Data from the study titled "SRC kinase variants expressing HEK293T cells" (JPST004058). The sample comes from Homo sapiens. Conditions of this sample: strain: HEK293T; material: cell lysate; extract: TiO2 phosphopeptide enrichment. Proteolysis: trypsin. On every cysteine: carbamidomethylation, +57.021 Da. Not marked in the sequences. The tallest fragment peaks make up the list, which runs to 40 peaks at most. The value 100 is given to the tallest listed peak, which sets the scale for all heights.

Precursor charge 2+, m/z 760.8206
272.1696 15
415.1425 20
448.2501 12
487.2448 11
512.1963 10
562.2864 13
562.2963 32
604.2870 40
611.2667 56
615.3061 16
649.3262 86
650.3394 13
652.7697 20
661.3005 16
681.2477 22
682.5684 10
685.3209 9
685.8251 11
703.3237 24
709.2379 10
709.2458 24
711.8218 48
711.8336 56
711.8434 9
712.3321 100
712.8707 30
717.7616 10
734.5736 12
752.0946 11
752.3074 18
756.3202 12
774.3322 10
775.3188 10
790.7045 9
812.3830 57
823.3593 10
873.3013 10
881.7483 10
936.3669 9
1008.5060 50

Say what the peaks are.
* 448.25 = y4
* 562.30 = y5
* 649.33 = y6
* 812.38 = y7
* 1008.51 = y9
* 652.77 = y11^2
* 709.25 = b6
* 415.14 = b4-98
* 512.20 = b5-98
* 611.27 = b6-98
* 774.33 = b7-98
* 681.25 = a6
* 711.83 = p-98^2
* 752.31 = p-17^2

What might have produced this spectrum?
SEES(ph)PVYSNSSVR
Est. probability: 0.90
Runners-up: S(ph)EESPVYSNSSVR 0.10

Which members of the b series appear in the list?
b6.

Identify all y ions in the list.
y4, y5, y6, y7, y9 and y11.

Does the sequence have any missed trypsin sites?
Zero.